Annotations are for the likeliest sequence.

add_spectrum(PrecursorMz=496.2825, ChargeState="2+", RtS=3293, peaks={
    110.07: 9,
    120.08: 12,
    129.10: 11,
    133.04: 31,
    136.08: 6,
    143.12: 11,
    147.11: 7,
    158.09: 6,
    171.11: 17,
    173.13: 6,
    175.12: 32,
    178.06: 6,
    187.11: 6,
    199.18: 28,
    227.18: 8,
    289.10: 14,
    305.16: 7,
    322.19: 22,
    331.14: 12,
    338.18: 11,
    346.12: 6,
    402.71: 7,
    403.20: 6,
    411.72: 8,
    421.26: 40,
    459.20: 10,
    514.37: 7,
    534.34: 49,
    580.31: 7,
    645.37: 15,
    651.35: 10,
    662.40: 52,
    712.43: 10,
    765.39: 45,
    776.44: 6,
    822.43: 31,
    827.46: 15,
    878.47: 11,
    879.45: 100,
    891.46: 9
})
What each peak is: y1+ 175.12; y2+ 338.18; y4+ 580.31; y5+ 651.35; y6+ 765.39; y7+ 878.47; b2+ 227.18; y1-NH3+ 158.09; a2+ 199.18; immonium Y 136.08
Rank 1: ILNALEYR, 0.99
PTMs: none
Theoretical neutral mass: 990.5498 Da
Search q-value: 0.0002
Likely also present: LGC(+57.02)QIVFR (2+), giving b2+ 171.11; y2+ 322.19; b3+ 331.14; y3+ 421.26; b4+ 459.20; y4+ 534.34; y5+ 662.40; y6+ 822.43; y7+ 879.45

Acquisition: The peptides result from digestion with trypsin. Fragmentation was carried out by HCD, with Orbitrap Exploris 480 as the instrument.